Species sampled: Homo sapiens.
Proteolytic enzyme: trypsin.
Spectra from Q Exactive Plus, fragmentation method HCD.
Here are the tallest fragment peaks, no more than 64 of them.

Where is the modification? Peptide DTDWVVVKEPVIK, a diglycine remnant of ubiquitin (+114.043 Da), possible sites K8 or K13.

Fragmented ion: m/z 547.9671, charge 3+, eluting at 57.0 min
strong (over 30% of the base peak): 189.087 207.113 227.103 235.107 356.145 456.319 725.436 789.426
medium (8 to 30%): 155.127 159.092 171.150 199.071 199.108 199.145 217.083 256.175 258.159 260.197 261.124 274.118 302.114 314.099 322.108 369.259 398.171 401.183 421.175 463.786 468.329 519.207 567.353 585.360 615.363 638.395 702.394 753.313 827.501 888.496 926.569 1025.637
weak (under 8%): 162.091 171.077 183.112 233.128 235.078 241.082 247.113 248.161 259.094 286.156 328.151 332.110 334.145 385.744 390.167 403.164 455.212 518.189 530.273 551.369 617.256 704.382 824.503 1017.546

The modification sits at K8, so the peptide is DTDWVVVK[GG]EPVIK. Supporting ion data: y2 at 260.197, y4 at 456.319 and y5 at 585.360. Fit: K8, not K13.

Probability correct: 99%
Peak labels:
260.20 y2
456.32 y4
585.36 y5
827.50 y6
926.57 y7
463.79 y7^2
1025.64 y8
217.08 b2
332.11 b3
518.19 b4
617.26 b5
567.35 y5-H2O
199.07 b2-H2O
314.10 b3-H2O
189.09 a2
401.18 int. DWV
403.16 int. TDW
159.09 immonium W